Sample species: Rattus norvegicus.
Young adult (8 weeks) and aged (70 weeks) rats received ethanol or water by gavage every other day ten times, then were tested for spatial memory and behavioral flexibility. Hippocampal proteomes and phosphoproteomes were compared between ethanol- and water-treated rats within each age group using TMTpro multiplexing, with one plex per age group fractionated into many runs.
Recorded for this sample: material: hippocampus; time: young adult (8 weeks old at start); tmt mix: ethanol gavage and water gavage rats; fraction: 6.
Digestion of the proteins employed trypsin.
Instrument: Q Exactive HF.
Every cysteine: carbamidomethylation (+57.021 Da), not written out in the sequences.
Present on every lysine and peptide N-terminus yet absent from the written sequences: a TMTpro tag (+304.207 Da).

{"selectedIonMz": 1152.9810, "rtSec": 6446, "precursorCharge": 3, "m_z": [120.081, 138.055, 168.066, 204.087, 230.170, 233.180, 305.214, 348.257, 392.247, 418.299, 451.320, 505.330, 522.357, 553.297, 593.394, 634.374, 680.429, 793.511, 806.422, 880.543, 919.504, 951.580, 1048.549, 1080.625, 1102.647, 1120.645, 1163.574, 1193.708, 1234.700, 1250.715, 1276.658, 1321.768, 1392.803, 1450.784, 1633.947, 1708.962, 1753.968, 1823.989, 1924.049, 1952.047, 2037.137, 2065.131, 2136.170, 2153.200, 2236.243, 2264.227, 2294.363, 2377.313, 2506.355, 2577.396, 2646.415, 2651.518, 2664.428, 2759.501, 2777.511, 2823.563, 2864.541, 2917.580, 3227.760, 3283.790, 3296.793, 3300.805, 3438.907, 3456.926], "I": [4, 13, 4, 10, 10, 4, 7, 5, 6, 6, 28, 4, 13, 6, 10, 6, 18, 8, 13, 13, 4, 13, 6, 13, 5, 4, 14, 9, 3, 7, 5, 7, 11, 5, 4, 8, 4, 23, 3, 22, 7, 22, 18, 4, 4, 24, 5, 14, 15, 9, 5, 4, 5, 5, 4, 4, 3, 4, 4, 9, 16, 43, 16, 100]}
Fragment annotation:
mz,ion
451.320,y1 +K
522.357,y2 +A
593.394,y3 +A
680.429,y4 +S
793.511,y5 +L
880.543,y6 +S
951.580,y7 +A
1080.625,y8 +E
1193.708,y9 +L
1321.768,y10 +Q
1392.803,y11 +A
1633.947,y13 +QI
2294.363,y16 +LKD
2651.518,y19 +LED
2823.563,y21 +GD
392.247,b1 +S
505.330,b2 +L
634.374,b3 +E
806.422,b5 +GD
919.504,b6 +L
1048.549,b7 +E
1163.574,b8 +D
1276.658,b9 +L
1708.962,b10 +K
1823.989,b11 +D
1952.047,b12 +Q
2065.131,b13 +I
2136.170,b14 +A
2264.227,b15 +Q
2377.313,b16 +L
2506.355,b17 +E
2577.396,b18 +A
2664.428,b19 +S
2777.511,b20 +L
2864.541,b21 +S
2646.415,b19-H2O
2759.501,b20-H2O
2917.580,b22-H2O
1924.049,a12
2037.137,a13
2236.243,a15
3456.926,precursor
305.214,whole tag
Rank 1: SLEGDLEDLKDQIAQLEASLSAAK, very high, 99%
PTMs: only the fixed ones
Molecular formula: C132[13C]21H257N31[15N]6O51
Calculated monoisotopic mass: 3455.9181 Da
Error: +0.9 ppm
Matched intensity: 74%
Bond coverage: 22 of 23
Residues whose order the peaks leave open: G4-D5